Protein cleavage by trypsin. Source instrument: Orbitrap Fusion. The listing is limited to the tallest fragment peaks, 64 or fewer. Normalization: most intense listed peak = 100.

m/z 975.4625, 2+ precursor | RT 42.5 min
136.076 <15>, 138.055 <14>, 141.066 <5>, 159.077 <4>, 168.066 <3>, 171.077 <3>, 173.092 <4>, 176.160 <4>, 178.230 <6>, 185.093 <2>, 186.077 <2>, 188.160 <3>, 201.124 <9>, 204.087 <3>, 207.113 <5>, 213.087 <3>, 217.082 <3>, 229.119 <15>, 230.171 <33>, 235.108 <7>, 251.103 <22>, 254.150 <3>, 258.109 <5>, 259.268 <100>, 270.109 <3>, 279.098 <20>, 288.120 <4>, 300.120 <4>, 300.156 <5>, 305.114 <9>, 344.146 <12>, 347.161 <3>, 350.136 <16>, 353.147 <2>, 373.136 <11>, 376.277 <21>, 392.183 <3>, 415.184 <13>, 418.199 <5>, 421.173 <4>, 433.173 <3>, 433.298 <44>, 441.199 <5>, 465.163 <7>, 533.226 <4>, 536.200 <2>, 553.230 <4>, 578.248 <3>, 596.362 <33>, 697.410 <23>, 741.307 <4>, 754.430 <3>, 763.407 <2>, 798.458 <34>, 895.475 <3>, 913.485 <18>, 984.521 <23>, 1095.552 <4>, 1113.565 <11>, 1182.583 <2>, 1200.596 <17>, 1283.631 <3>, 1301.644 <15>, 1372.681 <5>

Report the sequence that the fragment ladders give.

The precursor at m/z 975.4625 with charge 2+ has a neutral mass of 1948.910 Da.

y ladder, read from the C-terminal end, beginning with water plus a proton (19.018):
y1 376.277: +357.259 = K(+229.16)
y2 433.298: +57.021 = G
y3 596.362: +163.064 = Y
y4 697.410: +101.048 = T
y5 798.458: +101.048 = T
y6 913.485: +115.027 = D
y7 984.521: +71.036 = A
y8 1113.565: +129.044 = E
y9 1200.596: +87.031 = S
y10 1301.644: +101.048 = T
y11 1372.681: +71.037 = A
Step from the final y ion to the whole peptide (MH+): 577.24 = a gap (residues unknown)

b ladder (N-terminus first), start = proton (1.007):
b? 300.156: +299.149 = possibly L/I + W (order not shown)
b? 415.184: +115.028 = D
b? 578.248: +163.064 = Y

So far the sequence reads <299.149>DYATSEADTTYGK[+229.1629], with masses in place of the unread parts.

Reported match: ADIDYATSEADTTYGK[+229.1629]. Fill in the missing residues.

Gap 299.149 -> ADI (299.148)
Total: 1948.910 Da calculated, 1948.910 Da from the precursor.

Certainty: high
Assigned peaks: 433.298 [y2] | 798.458 [y5] | 230.171 [cleaved tag] | 596.362 [y3] | 697.410 [y4] | 984.521 [y7] | 251.103 [internal-DY-CO] | 376.277 [y1] | 279.098 [internal-DY] | 913.485 [y6] | 1200.596 [y9] | 350.136 [internal-DYA] | 1301.644 [y10] | 136.076 [Imm-Y] | 229.119 [internal-DI] | 415.184 [b4] | 344.146 [internal-DID] | 1113.565 [y8] | 201.124 [internal-DI-CO] | 235.108 [internal-YA] | 1372.681 [y11] | 207.113 [internal-YA-CO] | 300.156 [b3] | 288.120 [internal-SEA] | 159.077 [a2] | 1095.552 [y8-H2O] | 173.092 [internal-AT] | 578.248 [b5] | 270.109 [internal-SEA-H2O] | 392.183 [internal-IDY] | 217.082 [internal-SE] | 1283.631 [y10-H2O] | 895.475 [y6-H2O] | 1182.583 [y9-H2O]